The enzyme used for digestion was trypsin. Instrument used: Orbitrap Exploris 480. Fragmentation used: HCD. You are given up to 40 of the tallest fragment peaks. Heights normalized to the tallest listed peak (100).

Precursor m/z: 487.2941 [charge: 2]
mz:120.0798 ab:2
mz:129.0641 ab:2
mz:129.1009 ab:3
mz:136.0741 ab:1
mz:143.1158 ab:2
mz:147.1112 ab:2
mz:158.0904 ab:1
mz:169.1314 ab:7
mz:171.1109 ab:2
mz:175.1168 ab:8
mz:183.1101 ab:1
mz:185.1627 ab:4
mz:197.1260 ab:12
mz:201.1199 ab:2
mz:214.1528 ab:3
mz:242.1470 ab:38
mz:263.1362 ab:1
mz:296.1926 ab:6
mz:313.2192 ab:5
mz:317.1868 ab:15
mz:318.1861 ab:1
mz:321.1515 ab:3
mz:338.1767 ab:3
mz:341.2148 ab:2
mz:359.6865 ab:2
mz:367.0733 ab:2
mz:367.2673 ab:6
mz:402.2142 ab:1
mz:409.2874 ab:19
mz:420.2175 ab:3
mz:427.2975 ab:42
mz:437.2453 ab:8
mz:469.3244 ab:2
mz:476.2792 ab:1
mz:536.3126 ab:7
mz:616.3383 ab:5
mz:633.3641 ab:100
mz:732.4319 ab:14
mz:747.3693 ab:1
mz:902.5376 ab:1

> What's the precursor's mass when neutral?
972.574 Da, calculated as (m/z − 1.00728) × 2.

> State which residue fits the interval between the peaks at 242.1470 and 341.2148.
For a gap of 99.0678, the match is valine (V), with residue mass 99.0684.

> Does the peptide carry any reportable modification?
None to report.

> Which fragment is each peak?
y1 +R (175.1168), y2 +Y (338.1767), y3 +V (437.2453), y4 +V (536.3126), y5 +P (633.3641), y5^2 (317.1868), y6 +V (732.4319), y8 +GI (902.5376), b2 +AG (129.0641), b3 +I (242.1470), b4 +V (341.2148), y1-NH3 (158.0904), y2-NH3 (321.1515), y3-NH3 (420.2175), y5-NH3 (616.3383), a3 (214.1528), a4 (313.2192), int(GI-CO) (143.1158), int(VP-CO) (169.1314), int(GI) (171.1109), int(VP) (197.1260), int(VY) (263.1362), int(VPV) (296.1926), immonium Y (136.0741)

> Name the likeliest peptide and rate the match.
AGIVPVVYR
Chance of being right: 0.99

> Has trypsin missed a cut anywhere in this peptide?
Count: 0.

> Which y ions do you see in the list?
y1, y2, y3, y4, y5, y6 and y8.

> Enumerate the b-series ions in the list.
b2, b3 and b4.

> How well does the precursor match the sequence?
The computed m/z is 487.2951; the error is therefore -2.1 ppm.